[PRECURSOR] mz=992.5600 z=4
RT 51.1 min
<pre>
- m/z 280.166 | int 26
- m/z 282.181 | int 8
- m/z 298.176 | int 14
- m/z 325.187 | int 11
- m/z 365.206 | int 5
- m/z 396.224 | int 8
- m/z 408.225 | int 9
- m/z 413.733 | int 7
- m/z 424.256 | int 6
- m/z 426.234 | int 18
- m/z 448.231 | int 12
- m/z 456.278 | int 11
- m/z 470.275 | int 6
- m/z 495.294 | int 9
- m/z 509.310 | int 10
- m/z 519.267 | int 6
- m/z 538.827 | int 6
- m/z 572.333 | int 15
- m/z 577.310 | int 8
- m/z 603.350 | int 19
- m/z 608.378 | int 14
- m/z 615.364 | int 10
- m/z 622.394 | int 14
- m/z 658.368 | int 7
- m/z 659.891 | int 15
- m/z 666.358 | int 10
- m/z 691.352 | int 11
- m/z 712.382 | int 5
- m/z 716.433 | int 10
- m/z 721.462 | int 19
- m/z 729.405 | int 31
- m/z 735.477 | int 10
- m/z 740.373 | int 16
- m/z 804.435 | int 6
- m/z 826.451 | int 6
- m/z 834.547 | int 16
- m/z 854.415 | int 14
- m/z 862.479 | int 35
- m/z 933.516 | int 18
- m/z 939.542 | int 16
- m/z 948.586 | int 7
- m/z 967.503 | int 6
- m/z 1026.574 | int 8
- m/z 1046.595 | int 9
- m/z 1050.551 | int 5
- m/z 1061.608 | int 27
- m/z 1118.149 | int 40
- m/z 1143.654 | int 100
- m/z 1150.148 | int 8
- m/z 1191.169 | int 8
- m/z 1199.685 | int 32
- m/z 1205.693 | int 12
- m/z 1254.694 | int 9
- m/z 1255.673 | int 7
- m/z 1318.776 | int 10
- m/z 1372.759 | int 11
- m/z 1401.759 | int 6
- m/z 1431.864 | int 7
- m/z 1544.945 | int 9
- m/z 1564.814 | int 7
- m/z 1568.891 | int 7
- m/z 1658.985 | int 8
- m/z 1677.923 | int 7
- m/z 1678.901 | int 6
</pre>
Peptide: VPVQALLLNQELLLNPTHQIYPVTQPLAPVHNPISV as its M+1 isotope, 0.85
Modifications: none
Elemental formula: C184H297N47O50
Calculated mass: 3965.2142 Da
Bonds covered: 20 of 35
Source protein: Beta-casein (CSN2, P05814)
Protein positions: 191-226
Species: Homo sapiens
Ion assignments: 666.358 (y6); 862.479 (y8); 933.516 (y9); 1046.595 (y10); 1143.654 (y11); 572.333 (y11++); 1372.759 (y13); 1568.891 (y15); 424.256 (b4); 495.294 (b5); 608.378 (b6); 721.462 (b7); 834.547 (b8); 948.586 (b9); 1205.693 (b11); 1318.776 (b12); 1431.864 (b13); 1544.945 (b14); 1658.985 (b15); 1061.608 (b19++); 1118.149 (b20++); 1199.685 (b21++); 1191.169 (b21-NH3++); 280.166 (internal PVT-H2O); 282.181 (internal PLA); 298.176 (internal PVT); 325.187 (internal PVQ); 396.224 (internal PVQA); 426.234 (internal LNPT); 448.231 (internal PVHN); 509.310 (internal PVQAL); 577.310 (internal PTHQI); 615.364 (internal PLAPVH); 622.394 (internal PVQALL); 658.368 (internal PVHNPI); 740.373 (internal PTHQIY)

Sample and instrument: Derived from Homo sapiens. Sample conditions: material: breast milk. Fragmentation | HCD.